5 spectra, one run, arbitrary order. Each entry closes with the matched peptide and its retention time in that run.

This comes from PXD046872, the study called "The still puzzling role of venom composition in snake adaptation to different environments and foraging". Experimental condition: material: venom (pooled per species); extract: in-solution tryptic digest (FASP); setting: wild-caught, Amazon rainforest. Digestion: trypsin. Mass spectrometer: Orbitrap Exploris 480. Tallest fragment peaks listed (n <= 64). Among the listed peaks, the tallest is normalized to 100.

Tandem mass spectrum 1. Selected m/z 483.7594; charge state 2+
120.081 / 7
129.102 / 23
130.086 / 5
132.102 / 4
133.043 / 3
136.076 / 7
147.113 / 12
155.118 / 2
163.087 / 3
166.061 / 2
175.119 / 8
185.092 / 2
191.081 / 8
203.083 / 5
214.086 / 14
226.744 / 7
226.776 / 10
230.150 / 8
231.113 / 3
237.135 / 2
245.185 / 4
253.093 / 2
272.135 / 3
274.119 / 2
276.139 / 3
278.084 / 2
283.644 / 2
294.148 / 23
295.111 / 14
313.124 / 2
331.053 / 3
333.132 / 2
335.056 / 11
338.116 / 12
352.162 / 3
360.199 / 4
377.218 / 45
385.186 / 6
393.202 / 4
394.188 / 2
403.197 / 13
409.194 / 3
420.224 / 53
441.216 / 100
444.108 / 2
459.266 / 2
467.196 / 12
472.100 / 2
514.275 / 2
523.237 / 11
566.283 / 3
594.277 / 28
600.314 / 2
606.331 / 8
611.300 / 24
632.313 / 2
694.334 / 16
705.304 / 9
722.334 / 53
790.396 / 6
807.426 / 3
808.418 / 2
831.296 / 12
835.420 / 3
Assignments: [(132.10, "y(1)"), (245.19, "y(2)"), (409.19, "b(3)"), (523.24, "b(4)"), (566.28, "a(5)"), (594.28, "b(5)"), (694.33, "a(6)"), (705.30, "b(6)-NH3"), (722.33, "b(6)"), (807.43, "a(7)"), (835.42, "b(7)")]
Suggested sequence: RHDNAQLL
Certainty: good
Next best: -
RT (min): 14.3

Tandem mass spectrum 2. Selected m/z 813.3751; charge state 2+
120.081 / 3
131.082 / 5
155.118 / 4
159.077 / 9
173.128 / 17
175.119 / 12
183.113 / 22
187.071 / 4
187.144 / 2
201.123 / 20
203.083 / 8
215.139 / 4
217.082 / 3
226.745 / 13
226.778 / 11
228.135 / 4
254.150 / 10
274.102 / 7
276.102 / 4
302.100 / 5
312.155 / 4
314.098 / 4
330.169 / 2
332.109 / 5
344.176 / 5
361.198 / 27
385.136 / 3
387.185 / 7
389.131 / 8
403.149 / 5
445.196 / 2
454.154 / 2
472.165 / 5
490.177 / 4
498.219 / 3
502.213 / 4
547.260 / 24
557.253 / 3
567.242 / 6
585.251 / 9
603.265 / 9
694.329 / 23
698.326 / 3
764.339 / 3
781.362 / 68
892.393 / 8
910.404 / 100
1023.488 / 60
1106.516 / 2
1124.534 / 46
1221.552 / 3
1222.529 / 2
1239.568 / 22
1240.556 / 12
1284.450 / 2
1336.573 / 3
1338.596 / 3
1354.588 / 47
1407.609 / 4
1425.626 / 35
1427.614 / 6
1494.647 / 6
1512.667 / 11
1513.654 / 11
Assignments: [(120.08, "immonium F"), (131.08, "int. SA-CO"), (159.08, "int. SA"), (173.13, "a(2)"), (175.12, "y(1)"), (183.11, "b(2)-H2O"), (187.07, "int. AD"), (187.14, "int. TL-CO"), (201.12, "b(2)"), (215.14, "int. TL"), (217.08, "int. DT"), (254.15, "b(3)-H2O"), (274.10, "int. SAD"), (302.10, "int. ADD"), (314.10, "int. DDT-H2O"), (332.11, "int. DDT"), (361.20, "y(2)"), (387.19, "b(4)"), (389.13, "int. SADD"), (445.20, "int. DDTL"), (502.21, "b(5)"), (547.26, "y(4)"), (585.25, "b(6)-H2O"), (603.27, "b(6)"), (694.33, "y(5)"), (764.34, "y(6)-NH3"), (781.36, "y(6)"), (892.39, "y(7)-H2O"), (910.40, "y(7)"), (1023.49, "y(8)"), (1106.52, "y(9)-H2O"), (1124.53, "y(9)"), (1221.55, "y(10)-H2O"), (1222.53, "y(10)-NH3"), (1239.57, "y(10)"), (1336.57, "y(11)-H2O"), (1354.59, "y(11)"), (1407.61, "y(12)-H2O"), (1425.63, "y(12)"), (1494.65, "y(13)-H2O"), (1512.67, "y(13)")]
Suggested sequence: LSADDTLESFGEWR
Certainty: firm
Next best: -
RT (min): 37.7

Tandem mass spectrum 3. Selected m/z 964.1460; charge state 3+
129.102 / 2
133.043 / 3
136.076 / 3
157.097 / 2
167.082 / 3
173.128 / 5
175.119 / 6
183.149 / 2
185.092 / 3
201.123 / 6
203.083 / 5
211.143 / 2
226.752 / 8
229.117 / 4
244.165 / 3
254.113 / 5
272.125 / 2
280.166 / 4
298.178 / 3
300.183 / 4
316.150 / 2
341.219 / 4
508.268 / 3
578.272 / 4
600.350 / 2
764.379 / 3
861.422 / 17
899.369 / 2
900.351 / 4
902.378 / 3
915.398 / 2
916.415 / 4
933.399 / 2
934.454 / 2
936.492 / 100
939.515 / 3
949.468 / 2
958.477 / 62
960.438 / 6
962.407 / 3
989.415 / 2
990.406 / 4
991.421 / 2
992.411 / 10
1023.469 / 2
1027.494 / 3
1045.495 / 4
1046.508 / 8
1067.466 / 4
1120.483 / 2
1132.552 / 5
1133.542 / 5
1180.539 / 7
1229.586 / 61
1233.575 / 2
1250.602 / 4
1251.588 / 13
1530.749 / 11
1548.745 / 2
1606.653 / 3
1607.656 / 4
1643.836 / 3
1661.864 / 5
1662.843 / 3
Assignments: [(129.10, "int. VG-CO"), (133.04, "immonium C(cam)"), (157.10, "int. VG"), (167.08, "int. SP-H2O"), (175.12, "y(1)"), (183.15, "int. PL-CO"), (185.09, "int. SP"), (201.12, "a(2)"), (211.14, "int. PL"), (229.12, "b(2)"), (254.11, "int. PSS-H2O"), (272.13, "int. PSS"), (280.17, "int. PLS-H2O"), (298.18, "int. PLS"), (316.15, "b(3)"), (578.27, "y(5)"), (764.38, "y(7)"), (861.42, "y(8)"), (958.48, "y(9)"), (1027.49, "y(10)-H2O"), (1045.50, "y(10)"), (1067.47, "b(10)"), (1132.55, "y(11)"), (1180.54, "b(11)"), (1229.59, "y(12)"), (1233.58, "b(12)-H2O"), (1251.59, "b(12)"), (1530.75, "b(15)-H2O"), (1548.75, "b(15)"), (1643.84, "b(16)-H2O"), (1661.86, "b(16)")]
Suggested sequence: LDSPVSN[Deamidated]SEHIAPLSLPSSPPSVGSVC[Carbamidomethyl]R
Certainty: good
Next best: -
RT (min): 34.5

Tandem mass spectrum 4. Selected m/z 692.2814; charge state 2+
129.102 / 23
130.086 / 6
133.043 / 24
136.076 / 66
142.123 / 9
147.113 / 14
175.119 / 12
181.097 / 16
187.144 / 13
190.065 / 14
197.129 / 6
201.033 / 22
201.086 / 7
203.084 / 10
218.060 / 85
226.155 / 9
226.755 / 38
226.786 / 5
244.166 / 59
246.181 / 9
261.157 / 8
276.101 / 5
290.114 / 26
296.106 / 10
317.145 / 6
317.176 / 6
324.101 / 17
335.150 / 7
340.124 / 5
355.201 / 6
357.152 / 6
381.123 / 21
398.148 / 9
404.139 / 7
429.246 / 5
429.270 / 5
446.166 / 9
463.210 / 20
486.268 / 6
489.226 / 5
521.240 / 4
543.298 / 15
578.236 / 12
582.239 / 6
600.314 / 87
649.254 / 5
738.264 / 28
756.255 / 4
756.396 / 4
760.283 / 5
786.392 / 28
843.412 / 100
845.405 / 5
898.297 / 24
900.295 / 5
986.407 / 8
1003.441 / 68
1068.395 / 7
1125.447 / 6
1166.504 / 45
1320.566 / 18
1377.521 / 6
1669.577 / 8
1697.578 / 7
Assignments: [(129.10, "y(1)-H2O"), (130.09, "y(1)-NH3"), (133.04, "immonium C(cam)"), (136.08, "immonium Y"), (147.11, "y(1)"), (190.07, "a(2)"), (218.06, "b(2)"), (226.16, "y(2)-H2O"), (244.17, "y(2)"), (296.11, "int. C[Carbamidomethyl]Y-CO"), (324.10, "int. C[Carbamidomethyl]Y"), (355.20, "y(3)-NH3"), (381.12, "b(3)"), (404.14, "int. C[Carbamidomethyl]GW"), (429.25, "y(4)"), (486.27, "y(5)"), (600.31, "y(7)"), (786.39, "y(8)"), (843.41, "y(9)"), (898.30, "b(8)"), (1003.44, "y(10)"), (1166.50, "y(11)")]
Suggested sequence: GC[Carbamidomethyl]YC[Carbamidomethyl]GWGGGGQPK
Certainty: firm
Next best: -
RT (min): 19.9

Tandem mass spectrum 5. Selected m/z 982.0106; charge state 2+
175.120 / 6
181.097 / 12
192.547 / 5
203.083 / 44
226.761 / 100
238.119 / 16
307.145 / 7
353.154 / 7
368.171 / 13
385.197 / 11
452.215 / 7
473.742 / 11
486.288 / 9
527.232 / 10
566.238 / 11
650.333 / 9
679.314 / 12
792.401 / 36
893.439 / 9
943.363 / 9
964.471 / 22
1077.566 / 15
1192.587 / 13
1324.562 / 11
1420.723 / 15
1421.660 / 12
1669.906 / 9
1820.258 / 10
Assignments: [(473.74, "b(9)-H2O++"), (486.29, "y(5)"), (566.24, "b(5)"), (679.31, "b(6)"), (792.40, "b(7)"), (893.44, "b(8)"), (964.47, "b(9)"), (1077.57, "b(10)"), (1192.59, "b(11)"), (1420.72, "b(13)")]
Suggested sequence: HDNAQLLTAIDLDGPTVGL
Certainty: firm
Next best: -
RT (min): 41.1